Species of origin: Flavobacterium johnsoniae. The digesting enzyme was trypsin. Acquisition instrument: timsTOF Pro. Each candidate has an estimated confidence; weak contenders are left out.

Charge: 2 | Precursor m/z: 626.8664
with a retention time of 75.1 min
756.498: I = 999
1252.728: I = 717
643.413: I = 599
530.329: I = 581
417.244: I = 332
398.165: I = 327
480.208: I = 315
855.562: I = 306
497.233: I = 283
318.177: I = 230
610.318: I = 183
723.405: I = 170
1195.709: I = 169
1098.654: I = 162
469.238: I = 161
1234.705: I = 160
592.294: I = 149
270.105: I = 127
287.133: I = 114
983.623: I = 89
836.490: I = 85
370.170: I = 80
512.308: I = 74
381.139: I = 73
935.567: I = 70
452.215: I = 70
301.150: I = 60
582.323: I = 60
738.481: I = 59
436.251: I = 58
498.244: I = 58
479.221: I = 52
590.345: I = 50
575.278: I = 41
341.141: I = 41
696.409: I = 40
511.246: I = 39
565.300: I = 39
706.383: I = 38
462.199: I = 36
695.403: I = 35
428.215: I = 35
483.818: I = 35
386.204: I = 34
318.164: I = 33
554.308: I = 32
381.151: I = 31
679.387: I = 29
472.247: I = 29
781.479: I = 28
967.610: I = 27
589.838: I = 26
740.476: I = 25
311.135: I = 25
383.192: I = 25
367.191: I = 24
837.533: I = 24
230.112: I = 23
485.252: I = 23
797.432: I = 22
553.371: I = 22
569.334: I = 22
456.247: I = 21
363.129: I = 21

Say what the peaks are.
y3 = 318.177 | y4 = 417.244 | y5 = 530.329 | y6 = 643.413 | y7 = 756.498 | y8 = 855.562 | y9 = 983.623 | y10 = 1098.654 | y11 = 1195.709 | b3 = 270.105 | b4 = 398.165 | b5 = 497.233 | b6 = 610.318 | b7 = 723.405 | b8 = 836.490 | b9 = 935.567 | y3-NH3 = 301.150 | y11-NH3 2+ = 589.838 | b4-NH3 = 381.139 | b5-H2O = 479.221 | b5-NH3 = 480.208 | b7-NH3 = 706.383 | a4 = 370.170 | a5 = 469.238 | a6 = 582.323 | a7 = 695.403 | precursor = 1252.728 | int(DQVL) = 456.247

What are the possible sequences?
GPDQVLILVNGK
Conf.: 99%